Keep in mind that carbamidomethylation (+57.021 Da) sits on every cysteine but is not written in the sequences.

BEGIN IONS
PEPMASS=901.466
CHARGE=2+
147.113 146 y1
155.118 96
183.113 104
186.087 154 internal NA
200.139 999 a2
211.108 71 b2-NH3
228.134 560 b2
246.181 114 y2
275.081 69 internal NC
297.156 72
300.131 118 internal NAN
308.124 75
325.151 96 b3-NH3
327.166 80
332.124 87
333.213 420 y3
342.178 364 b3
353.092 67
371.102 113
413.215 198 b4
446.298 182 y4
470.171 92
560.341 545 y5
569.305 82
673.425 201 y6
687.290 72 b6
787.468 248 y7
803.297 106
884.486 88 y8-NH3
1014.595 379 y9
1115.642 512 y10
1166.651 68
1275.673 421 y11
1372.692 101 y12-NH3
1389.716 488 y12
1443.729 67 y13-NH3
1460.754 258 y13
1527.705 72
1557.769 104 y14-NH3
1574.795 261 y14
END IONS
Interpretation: NINANCTINNINLSVK
Certainty: high
Molecular formula: C74H128N24O26S | Calculated monoisotopic mass: 1800.9152 Da | Share of listed intensity explained: 87% | Order not fixed by the main ion series: N1-I2, I8-N9

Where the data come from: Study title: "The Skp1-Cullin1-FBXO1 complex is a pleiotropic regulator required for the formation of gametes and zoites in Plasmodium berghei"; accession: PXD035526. Origin (species): Plasmodium berghei anka.